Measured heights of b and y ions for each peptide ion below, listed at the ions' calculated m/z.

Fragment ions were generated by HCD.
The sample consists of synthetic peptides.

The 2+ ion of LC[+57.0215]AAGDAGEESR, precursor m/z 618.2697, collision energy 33
<175.119, 8> y1
<262.151, 7> y2
<274.122, 42> b2
<345.159, 27> b3
<391.194, 5> y3
<416.196, 5> b4
<561.728, 10> y11++
<577.258, 11> y5
<648.295, 32> y6
<763.322, 11> y7
<820.343, 58> y8
<891.380, 55> y9
<962.417, 100> y10
<1122.448, 7> y11

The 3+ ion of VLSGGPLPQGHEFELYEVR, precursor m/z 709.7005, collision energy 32
<175.119, 26> y1
<213.160, 38> b2
<274.187, 16> y2
<300.192, 4> b3
<403.230, 5> y3
<566.293, 6> y4
<611.299, 6> y9++
<679.377, 10> y5
<752.365, 100> y12++
<808.420, 5> y6
<857.433, 9> y14++
<885.944, 13> y15++
<914.455, 17> y16++
<927.457, 13> b17++
<955.488, 12> y7
<957.971, 55> y17++
<1014.513, 6> y18++
<1084.531, 11> y8
<1221.590, 8> y9
<1278.611, 16> y10
<1503.723, 27> y12

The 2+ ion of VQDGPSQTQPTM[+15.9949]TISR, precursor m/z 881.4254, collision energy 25
<175.119, 5> y1
<228.134, 12> b2
<262.151, 15> y2
<343.161, 6> b3
<375.235, 4> y3
<400.183, 5> b4
<476.283, 9> y4
<497.235, 1> b5
<584.267, 5> b6
<589.795, 1> y10++
<623.318, 4> y5
<681.838, 18> y12++
<710.348, 24> y13++
<712.326, 13> b7
<724.366, 2> y6
<767.862, 40> y14++
<813.374, 11> b8
<821.419, 100> y7
<831.891, 14> y15++
<941.432, 34> b9
<949.477, 23> y8
<1038.485, 1> b10
<1050.525, 33> y9
<1139.533, 1> b11
<1178.583, 8> y10
<1265.615, 3> y11
<1286.568, 2> b12
<1362.668, 6> y12
<1387.616, 1> b13
<1419.690, 5> y13
<1500.700, 3> b14
<1534.717, 8> y14

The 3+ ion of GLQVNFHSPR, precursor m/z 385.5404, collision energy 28
<171.113, 93> b2
<175.119, 45> y1
<248.635, 19> y4++
<322.169, 29> y5++
<359.204, 96> y3
<379.191, 34> y6++
<428.725, 100> y7++
<492.754, 85> y8++
<496.263, 76> y4
<643.331, 31> y5
<757.374, 70> y6

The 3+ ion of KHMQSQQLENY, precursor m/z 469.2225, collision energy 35
<182.081, 100> y1
<199.104, 2> b3++
<266.161, 17> b2
<296.124, 13> y2
<306.650, 4> b5++
<370.679, 32> b6++
<397.202, 15> b3
<434.708, 93> b7++
<491.250, 23> b8++
<525.260, 13> b4
<555.772, 11> b9++
<612.292, 7> b5
<612.793, 3> b10++
<740.351, 19> b6
<868.409, 25> b7
<981.493, 4> b8
<1110.536, 2> b9

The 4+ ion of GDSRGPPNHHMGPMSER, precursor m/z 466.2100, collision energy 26
<173.056, 5> b2
<175.119, 11> y1
<196.100, 1> y3++
<237.109, 2> b5++
<285.635, 14> b6++
<304.162, 7> y2
<310.147, 29> y5++
<334.162, 5> b7++
<338.658, 2> y6++
<391.194, 72> y3
<396.177, 2> b11+++
<404.178, 2> y7++
<415.184, 29> b12+++
<416.189, 2> b4
<447.535, 14> b13+++
<459.712, 3> b9++
<463.877, 1> y12+++
<472.707, 8> y8++
<473.210, 26> b5
<520.226, 6> b15+++
<522.234, 34> y4
<528.242, 27> b10++
<541.237, 11> y9++
<563.928, 28> y15+++
<570.263, 5> b6
<593.762, 9> b11++
<598.258, 8> y10++
<602.270, 8> y16+++
<619.287, 19> y5
<622.273, 100> b12++
<646.785, 31> y11++
<676.308, 18> y6
<736.320, 2> b14++
<781.359, 2> b8
<807.349, 8> y7
<918.418, 5> b9
<944.408, 5> y8

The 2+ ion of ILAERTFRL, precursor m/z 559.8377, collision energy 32
<132.102, 2> y1
<227.175, 5> b2
<288.203, 1> y2
<298.213, 1> b3
<346.714, 4> y5++
<435.271, 1> y3
<446.754, 3> y7++
<494.290, 5> b8++
<503.296, 100> y8++
<536.319, 2> y4
<583.356, 1> b5
<831.472, 1> b7

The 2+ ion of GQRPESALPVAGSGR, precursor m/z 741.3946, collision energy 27
<175.119, 9> y1
<186.087, 5> b2
<342.188, 67> b3
<376.194, 8> y4
<568.284, 24> b5
<643.352, 22> y7
<839.437, 22> b8
<914.505, 28> y10
<1035.558, 7> b10
<1140.601, 100> y12
<1307.670, 9> b14

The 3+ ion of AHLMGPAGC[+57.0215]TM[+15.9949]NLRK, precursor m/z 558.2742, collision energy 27
<147.113, 3> y1
<209.103, 74> b2
<303.214, 3> y2
<304.155, 1> b6++
<322.187, 35> b3
<339.192, 1> y5++
<339.673, 1> b7++
<368.184, 1> b8++
<389.716, 3> y6++
<448.199, 1> b9++
<453.228, 7> b4
<469.731, 3> y7++
<498.242, 7> y8++
<510.249, 8> b5
<530.341, 4> y4
<582.287, 18> y10++
<610.797, 51> y11++
<676.318, 66> y12++
<678.339, 5> b7
<732.860, 100> y13++
<735.361, 6> b8
<763.855, 3> b14++
<778.424, 6> y6
<895.391, 1> b9
<938.455, 2> y7
<995.476, 5> y8
<1066.513, 1> y9
<1220.587, 2> y11

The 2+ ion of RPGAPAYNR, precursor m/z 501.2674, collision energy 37
<175.119, 49> y1
<240.140, 6> b5++
<254.161, 6> b2
<289.162, 4> y2
<310.661, 5> y5++
<311.183, 2> b3
<346.180, 2> y6++
<382.220, 16> b4
<414.212, 1> b8++
<423.217, 17> y8++
<452.225, 3> y3
<479.272, 1> b5
<523.262, 3> y4
<550.310, 46> b6
<620.315, 35> y5
<691.352, 9> y6
<713.373, 21> b7
<748.374, 30> y7
<827.416, 22> b8
<845.426, 100> y8

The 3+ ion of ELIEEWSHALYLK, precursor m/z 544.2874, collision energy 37
<147.113, 100> y1
<243.134, 95> b2
<260.197, 59> y2
<372.724, 25> y6++
<416.240, 23> y7++
<423.260, 37> y3
<485.261, 15> b4
<509.279, 27> y8++
<536.344, 31> y4
<573.801, 12> y9++
<607.381, 53> y5
<638.322, 24> y10++
<694.864, 6> y11++
<744.440, 40> y6
<831.472, 61> y7
<887.415, 11> b7
<1017.552, 26> y8
<1146.594, 13> y9
<1275.637, 6> y10

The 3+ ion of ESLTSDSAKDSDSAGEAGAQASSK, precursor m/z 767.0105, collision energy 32
<147.113, 6> y1
<217.082, 22> b2
<234.145, 8> y2
<321.177, 19> y3
<360.188, 6> y8++
<392.214, 32> y4
<431.214, 6> b4
<520.273, 18> y5
<591.310, 18> y6
<648.331, 100> y7
<719.368, 97> y8
<754.845, 14> y16++
<790.363, 11> y17++
<833.879, 15> y18++
<848.411, 17> y9
<891.393, 14> y19++
<905.432, 84> y10
<934.909, 33> y20++
<976.469, 19> y11
<985.433, 50> y21++
<1041.975, 19> y22++
<1063.501, 18> y12
<1085.491, 8> y23++
<1380.587, 9> y15